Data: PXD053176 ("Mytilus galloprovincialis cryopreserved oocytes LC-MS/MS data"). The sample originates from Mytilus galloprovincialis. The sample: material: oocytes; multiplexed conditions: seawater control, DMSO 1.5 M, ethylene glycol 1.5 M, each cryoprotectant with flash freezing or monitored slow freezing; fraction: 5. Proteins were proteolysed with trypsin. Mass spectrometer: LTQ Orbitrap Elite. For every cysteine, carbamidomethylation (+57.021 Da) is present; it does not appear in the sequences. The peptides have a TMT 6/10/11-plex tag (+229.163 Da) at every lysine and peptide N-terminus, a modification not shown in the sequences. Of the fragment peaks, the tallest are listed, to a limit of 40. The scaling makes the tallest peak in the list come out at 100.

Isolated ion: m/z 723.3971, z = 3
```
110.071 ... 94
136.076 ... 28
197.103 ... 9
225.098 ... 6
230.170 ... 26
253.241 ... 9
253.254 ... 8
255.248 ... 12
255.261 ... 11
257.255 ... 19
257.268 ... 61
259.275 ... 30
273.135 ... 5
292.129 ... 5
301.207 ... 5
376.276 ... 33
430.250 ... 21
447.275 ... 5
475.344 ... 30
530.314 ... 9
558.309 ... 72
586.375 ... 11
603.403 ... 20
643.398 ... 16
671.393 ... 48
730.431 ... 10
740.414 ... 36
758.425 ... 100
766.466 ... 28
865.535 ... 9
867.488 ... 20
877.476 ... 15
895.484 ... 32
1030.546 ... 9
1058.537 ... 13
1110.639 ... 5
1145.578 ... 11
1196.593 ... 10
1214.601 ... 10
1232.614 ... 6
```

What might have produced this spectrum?
AEQISHYSSAVYQVK
How sure: confident
Alternatives: none

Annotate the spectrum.
376.276  y1
475.344  y2
603.403  y3
766.466  y4
865.535  y5
1110.639  y8
301.207  b1
430.250  b2
558.309  b3
671.393  b4
758.425  b5
895.484  b6
1058.537  b7
1145.578  b8
1232.614  b9
586.375  y3-NH3
740.414  b5-H2O
877.476  b6-H2O
1214.601  b9-H2O
530.314  a3
643.398  a4
730.431  a5
867.488  a6
1030.546  a7
197.103  int(SH-CO)
225.098  int(SH)
292.129  int(YQ)
110.071  Imm-H
136.076  Imm-Y
230.170  cleaved tag

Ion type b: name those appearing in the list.
b1, b2, b3, b4, b5, b6, b7, b8 and b9.